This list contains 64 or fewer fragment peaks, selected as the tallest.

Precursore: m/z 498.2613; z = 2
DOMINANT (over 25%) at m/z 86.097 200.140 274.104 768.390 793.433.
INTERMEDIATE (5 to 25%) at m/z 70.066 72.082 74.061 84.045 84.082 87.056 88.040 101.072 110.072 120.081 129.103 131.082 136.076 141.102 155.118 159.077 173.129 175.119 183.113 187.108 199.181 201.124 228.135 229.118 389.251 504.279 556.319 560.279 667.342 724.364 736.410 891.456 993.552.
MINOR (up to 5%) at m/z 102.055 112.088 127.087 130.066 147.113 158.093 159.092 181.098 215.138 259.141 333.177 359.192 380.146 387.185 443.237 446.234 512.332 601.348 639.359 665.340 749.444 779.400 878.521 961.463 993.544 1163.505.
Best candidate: NITYDLTR
P(correct): 99%
Chemical formula: C43H70N12O15 | Theoretical neutral mass: 994.5084 Da | Error: -0.3 ppm | Matched intensity: 54% | Cleavages seen: 5 of 7 | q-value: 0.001 | Precursor neutral mass: 994.508 Da | Residues whose order the peaks leave open: N1-I2, L6-T7
Fragment ions: 74.061 T immonium | 86.097 L/I immonium | 87.056 a1+ | 88.040 D immonium | 112.088 R-NH3 immonium | 136.076 Y immonium | 158.093 y1-NH3+ | 175.119 y1+ | 200.140 a2+ | 201.124 internal-DL-CO | 215.138 internal-IT | 228.135 b2+ | 229.118 internal-DL | 259.141 y2-NH3+ | 380.146 internal-TYD | 389.251 y3+ | 504.279 y4+ | 667.342 y5+ | 768.390 y6+

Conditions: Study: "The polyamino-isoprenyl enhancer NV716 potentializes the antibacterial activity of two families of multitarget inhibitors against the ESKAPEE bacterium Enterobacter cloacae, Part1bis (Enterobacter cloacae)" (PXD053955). Species of origin: Enterobacter cloacae. Experimental condition: strain: ATCC 23355; material: cell lysate; extract: streptavidin enrichment of click-labelled proteins. Enzyme used for proteolysis: trypsin. Which instrument? Q Exactive Plus. These are deconvoluted peaks, so an ion of higher charge, the precursor included, can appear at its 1+ m/z.